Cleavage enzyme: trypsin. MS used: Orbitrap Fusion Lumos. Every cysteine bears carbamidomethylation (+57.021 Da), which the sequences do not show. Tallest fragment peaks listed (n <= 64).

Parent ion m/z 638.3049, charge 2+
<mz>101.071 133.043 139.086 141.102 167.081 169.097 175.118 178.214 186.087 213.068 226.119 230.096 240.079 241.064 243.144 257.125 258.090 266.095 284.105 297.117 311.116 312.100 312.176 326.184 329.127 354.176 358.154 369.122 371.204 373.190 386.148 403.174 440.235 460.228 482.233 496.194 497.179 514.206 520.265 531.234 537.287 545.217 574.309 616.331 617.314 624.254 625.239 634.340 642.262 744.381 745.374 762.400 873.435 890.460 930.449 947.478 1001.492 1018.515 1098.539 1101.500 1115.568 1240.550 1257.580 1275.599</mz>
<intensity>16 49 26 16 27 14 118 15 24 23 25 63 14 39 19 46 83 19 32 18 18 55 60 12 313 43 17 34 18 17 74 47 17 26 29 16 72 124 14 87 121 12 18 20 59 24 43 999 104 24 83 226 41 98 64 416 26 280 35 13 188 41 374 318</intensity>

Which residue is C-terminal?
Residue: arginine (R).

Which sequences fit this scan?
CPAGQQPPQHR (confidence 0.99)

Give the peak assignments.
- 101.07: imm. Q
- 133.04: a1
- 141.10: PA-CO internal
- 169.10: PA internal
- 175.12: y1
- 186.09: GQ internal
- 226.12: QP internal
- 230.10: a2
- 240.08: b2-H2O
- 257.13: QQ internal
- 258.09: b2
- 311.12: b3-H2O
- 312.18: y2
- 329.13: b3
- 354.18: QQP internal
- 358.15: a4
- 373.19: y6-NH3(2+)
- 386.15: b4
- 440.24: y3
- 460.23: PPQH internal
- 482.23: PAGQQ internal
- 496.19: b5-H2O
- 497.18: b5-NH3
- 514.21: b5
- 520.27: y4-NH3
- 537.29: y4
- 617.31: y5-NH3
- 624.25: b6-H2O
- 625.24: b6-NH3
- 634.34: y5
- 642.26: b6
- 745.37: y6-NH3
- 762.40: y6
- 873.44: y7-NH3
- 890.46: y7
- 930.45: y8-NH3
- 947.48: y8
- 1001.49: y9-NH3
- 1018.52: y9
- 1098.54: y10-NH3
- 1115.57: y10
- 1275.60: parent

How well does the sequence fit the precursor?
The expected m/z is 638.3042, making the error +1.1 ppm.

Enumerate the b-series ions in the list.
b2, b3, b4, b5 and b6.

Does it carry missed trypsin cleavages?
Count: 0.